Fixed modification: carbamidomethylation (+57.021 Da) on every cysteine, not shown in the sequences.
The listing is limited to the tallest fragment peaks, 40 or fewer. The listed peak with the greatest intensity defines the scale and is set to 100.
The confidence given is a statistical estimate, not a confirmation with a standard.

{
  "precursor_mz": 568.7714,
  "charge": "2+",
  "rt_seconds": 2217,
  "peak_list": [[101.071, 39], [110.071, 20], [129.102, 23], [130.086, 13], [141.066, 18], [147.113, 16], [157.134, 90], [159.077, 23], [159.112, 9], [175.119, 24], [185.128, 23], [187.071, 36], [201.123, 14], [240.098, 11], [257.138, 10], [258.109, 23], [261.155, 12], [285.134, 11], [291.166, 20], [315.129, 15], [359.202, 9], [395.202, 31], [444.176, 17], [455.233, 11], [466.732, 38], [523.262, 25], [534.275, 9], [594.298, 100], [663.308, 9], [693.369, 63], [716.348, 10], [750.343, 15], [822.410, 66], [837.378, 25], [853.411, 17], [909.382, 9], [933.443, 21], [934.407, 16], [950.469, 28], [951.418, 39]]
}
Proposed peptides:
  GEQEVAQGYR	very high
Formula: C47H73N15O18
Error: +2.2 ppm
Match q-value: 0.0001
Precursor neutral mass: 1135.528 Da
Order not shown by the fragments: G1-E2, G8-Y9
Explained peaks:
175.12 → y1
395.20 → y3
523.26 → y4
594.30 → y5
693.37 → y6
822.41 → y7
950.47 → y8
187.07 → b2
315.13 → b3
444.18 → b4
933.44 → y8-17
466.73 → y8-18^2
159.08 → a2
240.10 → internal-EQ-18
258.11 → internal-EQ
101.07 → immonium Q

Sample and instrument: The digestion used trypsin. The peptide ions were fragmented by HCD.